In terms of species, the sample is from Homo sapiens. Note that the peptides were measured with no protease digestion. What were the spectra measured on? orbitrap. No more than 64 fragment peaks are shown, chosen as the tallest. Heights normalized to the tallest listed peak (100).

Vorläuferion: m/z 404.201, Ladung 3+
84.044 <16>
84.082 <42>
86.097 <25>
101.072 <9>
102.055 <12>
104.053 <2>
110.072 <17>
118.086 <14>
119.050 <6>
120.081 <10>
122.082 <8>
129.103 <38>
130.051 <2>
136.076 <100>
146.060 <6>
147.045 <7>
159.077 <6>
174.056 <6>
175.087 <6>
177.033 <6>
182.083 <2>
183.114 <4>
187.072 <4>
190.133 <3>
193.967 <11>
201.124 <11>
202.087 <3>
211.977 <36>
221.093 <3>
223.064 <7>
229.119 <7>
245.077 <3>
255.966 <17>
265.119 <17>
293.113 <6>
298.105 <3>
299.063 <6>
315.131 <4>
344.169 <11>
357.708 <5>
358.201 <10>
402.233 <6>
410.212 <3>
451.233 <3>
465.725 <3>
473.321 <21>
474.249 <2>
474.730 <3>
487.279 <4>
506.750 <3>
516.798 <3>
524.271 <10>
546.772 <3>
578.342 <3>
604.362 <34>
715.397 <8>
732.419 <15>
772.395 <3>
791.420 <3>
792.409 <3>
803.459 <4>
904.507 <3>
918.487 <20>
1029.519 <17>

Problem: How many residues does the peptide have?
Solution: A total of 10 residues.

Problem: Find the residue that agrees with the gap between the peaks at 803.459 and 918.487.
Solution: Measured gap 115.028 versus residue mass 115.027: a match to aspartate (D).

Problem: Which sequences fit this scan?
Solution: YEDAQMARKV (secure, 99%)

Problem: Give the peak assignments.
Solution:
84.044  E-18 immonium
84.082  K-17 immonium
101.072  Q immonium
102.055  E immonium
104.053  M immonium
118.086  y1
136.076  Y immonium
159.077  DA-28 internal
187.072  DA internal
245.077  ED internal
265.119  a2
293.113  b2
315.131  DAQ internal
358.201  y6-17^2+
402.233  y7^2+
451.233  y8-17^2+
473.321  y4
487.279  MARK internal
524.271  y9^2+
604.362  y5
715.397  y6-17
732.419  y6
803.459  y7
918.487  y8
1029.519  y9-18

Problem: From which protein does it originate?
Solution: Rap guanine nucleotide exchange factor 2 (RAPGEF2, Q9Y4G8), residues 968 to 977; it is shared, with other genes numbering 1.

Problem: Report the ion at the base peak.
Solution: Ion Y immonium is the peak at m/z 136.076: the immonium ion of tyrosine.